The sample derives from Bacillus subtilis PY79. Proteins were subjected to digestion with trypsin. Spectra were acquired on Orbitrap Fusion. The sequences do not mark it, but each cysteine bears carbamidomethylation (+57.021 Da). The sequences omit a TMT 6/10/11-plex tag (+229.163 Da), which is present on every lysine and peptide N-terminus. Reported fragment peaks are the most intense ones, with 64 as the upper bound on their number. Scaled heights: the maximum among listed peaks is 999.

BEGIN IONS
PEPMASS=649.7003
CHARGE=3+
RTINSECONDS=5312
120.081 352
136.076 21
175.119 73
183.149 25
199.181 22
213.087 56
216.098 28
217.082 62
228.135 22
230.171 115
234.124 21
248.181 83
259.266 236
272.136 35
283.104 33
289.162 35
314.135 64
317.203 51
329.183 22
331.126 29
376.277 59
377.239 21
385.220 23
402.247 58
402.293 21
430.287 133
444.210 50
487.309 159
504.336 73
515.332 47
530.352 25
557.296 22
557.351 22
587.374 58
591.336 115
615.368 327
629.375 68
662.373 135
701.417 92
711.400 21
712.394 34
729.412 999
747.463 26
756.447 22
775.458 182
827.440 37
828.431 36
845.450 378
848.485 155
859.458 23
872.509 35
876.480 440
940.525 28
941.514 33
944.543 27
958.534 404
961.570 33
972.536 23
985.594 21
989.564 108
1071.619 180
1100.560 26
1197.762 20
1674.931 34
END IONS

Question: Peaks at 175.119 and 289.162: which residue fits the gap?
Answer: gap=114.043; residue=asparagine (N); residue mass=114.043

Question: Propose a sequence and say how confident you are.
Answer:
  SLGQNFLIDTNILNR (near certain)

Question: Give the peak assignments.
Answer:
729.412	b5
876.480	b6
958.534	y8
845.450	y7
120.081	immonium F
615.368	b4
1071.619	y9
487.309	b3
848.485	a6
430.287	b2
230.171	whole tag
989.564	b7
701.417	a5
175.119	y1
629.375	y5
217.082	int(DT)
587.374	a4
402.247	y3
317.203	b1
444.210	int(IDTN)
515.332	y4
827.440	y7-H2O
828.431	y7-NH3
289.162	y2
272.136	y2-NH3
941.514	y8-NH3
961.570	a7
331.126	int(DTN)
940.525	y8-H2O
216.098	int(TN)
972.536	b7-NH3
859.458	b6-NH3
385.220	y3-NH3
329.183	int(TNI)
228.135	int(NI)
402.293	a2
711.400	b5-H2O

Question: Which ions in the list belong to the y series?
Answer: y1, y2, y3, y4, y5, y7, y8 and y9.

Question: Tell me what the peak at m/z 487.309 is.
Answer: The ion b3 accounts for m/z 487.309: the first 3 residues (SLG), charge 1+.